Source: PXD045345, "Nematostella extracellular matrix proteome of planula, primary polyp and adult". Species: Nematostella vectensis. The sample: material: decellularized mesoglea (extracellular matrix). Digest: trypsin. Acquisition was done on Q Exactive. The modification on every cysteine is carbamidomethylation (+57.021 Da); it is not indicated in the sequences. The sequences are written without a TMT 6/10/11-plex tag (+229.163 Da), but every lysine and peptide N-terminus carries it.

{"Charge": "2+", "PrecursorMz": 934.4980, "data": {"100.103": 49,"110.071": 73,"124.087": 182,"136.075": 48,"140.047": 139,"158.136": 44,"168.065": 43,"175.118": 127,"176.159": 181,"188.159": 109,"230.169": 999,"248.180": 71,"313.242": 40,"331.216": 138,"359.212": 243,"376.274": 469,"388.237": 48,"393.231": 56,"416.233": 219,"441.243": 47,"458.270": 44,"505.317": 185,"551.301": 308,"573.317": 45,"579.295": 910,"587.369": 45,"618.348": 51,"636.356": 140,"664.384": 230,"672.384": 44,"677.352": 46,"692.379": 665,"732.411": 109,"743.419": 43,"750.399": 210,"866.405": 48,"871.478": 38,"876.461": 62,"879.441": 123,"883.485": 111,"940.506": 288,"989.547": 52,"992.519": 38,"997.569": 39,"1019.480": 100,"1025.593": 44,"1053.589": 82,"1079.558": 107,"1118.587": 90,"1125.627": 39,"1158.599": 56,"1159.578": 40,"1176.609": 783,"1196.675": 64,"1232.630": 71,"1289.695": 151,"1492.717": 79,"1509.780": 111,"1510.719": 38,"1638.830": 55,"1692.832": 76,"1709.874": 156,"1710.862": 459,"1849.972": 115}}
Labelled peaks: 230.17 -> cleaved tag, 579.30 -> b3, 1176.61 -> y8, 692.38 -> b4, 376.27 -> y1, 551.30 -> a3, 359.21 -> b1, 664.38 -> a4, 416.23 -> b2, 750.40 -> y4, 505.32 -> y2, 1289.70 -> y9, 636.36 -> y3, 331.22 -> a1, 879.44 -> y5, 1509.78 -> y11, 1079.56 -> y7, 1118.59 -> b8, 1492.72 -> b11, 1232.63 -> b9, 876.46 -> b6, 1158.60 -> y8-H2O, 989.55 -> b7, 618.35 -> y3-H2O, 388.24 -> a2, 136.08 -> imm. Y, 1159.58 -> y8-NH3, 992.52 -> y6
Peptide call: EGYLPSLENMEK (0.99)
Chemical formula: C77[13C]8H136N16[15N]2O26S; Theoretical neutral mass: 1866.9803 Da; Mass error: +0.6 ppm; Share of listed intensity explained: 67%; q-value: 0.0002; Species: Nematostella vectensis; Stretches of unproven order: none